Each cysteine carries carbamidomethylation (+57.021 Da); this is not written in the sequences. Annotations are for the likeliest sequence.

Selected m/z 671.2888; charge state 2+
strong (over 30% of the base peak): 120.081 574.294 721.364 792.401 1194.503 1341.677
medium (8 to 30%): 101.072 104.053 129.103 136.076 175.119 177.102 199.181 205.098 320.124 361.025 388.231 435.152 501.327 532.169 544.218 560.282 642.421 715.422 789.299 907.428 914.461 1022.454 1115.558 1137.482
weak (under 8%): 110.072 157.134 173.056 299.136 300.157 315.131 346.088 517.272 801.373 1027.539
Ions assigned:
175.12: y1
388.23: y3
517.27: y4
574.29: y5
721.36: y6
792.40: y7
907.43: y8
1022.45: y9
1137.48: y10
1194.50: y11
205.10: b2
320.12: b3
435.15: b4
532.17: b5-18
177.10: a2
173.06: int(GD)
346.09: int(DDD)
120.08: F immonium
Top candidate: FGDDDAFGENVR (prob. 99%)
Modifications: none; Theoretical neutral mass: 1340.5633 Da; Precursor error: -0.2 ppm; Bond coverage: 10 of 11; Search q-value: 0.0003; Measured neutral mass: 1340.563 Da; Order not shown by the fragments: N10-V11

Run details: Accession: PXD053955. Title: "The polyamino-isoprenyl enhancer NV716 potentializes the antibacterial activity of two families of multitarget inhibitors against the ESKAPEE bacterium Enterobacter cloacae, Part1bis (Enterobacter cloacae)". The sample derives from Enterobacter cloacae. Recorded for this sample: strain: ATCC 23355; material: cell lysate; extract: streptavidin enrichment of click-labelled proteins. The enzyme used for digestion was trypsin. Tandem mass spectra were obtained on Q Exactive Plus. Fragment peaks have been charge-reduced to 1+ wherever their charge could be determined.